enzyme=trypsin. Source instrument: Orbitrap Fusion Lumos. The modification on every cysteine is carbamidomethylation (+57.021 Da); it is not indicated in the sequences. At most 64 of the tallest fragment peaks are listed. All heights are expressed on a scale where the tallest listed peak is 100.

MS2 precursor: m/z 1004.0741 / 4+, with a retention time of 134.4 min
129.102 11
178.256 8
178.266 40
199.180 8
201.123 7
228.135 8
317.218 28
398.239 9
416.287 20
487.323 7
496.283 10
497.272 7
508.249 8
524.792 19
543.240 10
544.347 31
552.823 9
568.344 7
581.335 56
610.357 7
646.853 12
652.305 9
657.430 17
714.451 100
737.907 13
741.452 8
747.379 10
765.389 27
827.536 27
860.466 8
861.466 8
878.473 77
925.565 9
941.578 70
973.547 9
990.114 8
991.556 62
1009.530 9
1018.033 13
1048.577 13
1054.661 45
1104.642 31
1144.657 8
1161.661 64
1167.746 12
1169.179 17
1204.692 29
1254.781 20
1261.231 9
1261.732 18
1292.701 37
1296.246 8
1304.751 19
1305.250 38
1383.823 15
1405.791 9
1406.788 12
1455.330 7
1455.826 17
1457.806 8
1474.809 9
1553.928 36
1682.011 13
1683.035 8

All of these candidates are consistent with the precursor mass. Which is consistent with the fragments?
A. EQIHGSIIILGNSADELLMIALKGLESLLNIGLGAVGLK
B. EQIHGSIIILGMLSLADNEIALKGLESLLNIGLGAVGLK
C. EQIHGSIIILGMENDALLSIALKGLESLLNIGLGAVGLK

Choice B, EQIHGSIIILGMLSLADNEIALKGLESLLNIGLGAVGLK. Matches (b and y ions) = 27 for A, 34 for B and 29 for C.

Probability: 99%
Peak identities: 317.218: y3 | 416.287: y4 | 487.323: y5 | 544.347: y6 | 657.430: y7 | 714.451: y8 | 827.536: y9 | 941.578: y10 | 1054.661: y11 | 1167.746: y12 | 1254.781: y13 | 1383.823: y14 | 1553.928: y16 | 1682.011: y17 | 990.114: y20^2 | 1169.179: y23^2 | 1204.692: y24^2 | 1261.231: y25^2 | 1304.751: y26^2 | 1455.330: y29^2 | 508.249: b4 | 652.305: b6 | 765.389: b7 | 878.473: b8 | 991.556: b9 | 496.283: b9^2 | 1104.642: b10 | 552.823: b10^2 | 1161.661: b11 | 581.335: b11^2 | 1292.701: b12 | 646.853: b12^2 | 1405.791: b13 | 1018.033: b19^2 | 129.102: y1-18 | 1296.246: y26-17^2 | 747.379: b7-18 | 860.466: b8-18 | 973.547: b9-18 | 1474.809: b14-18 | 737.907: b14-18^2 | 201.123: internal-SI | 228.135: internal-LN | 398.239: internal-LNIG | 861.466: b8-18 iso1 | 1261.732: y25^2 iso1 | 1305.250: y26^2 iso1 | 1406.788: b13 iso1 | 1455.826: y29^2 iso1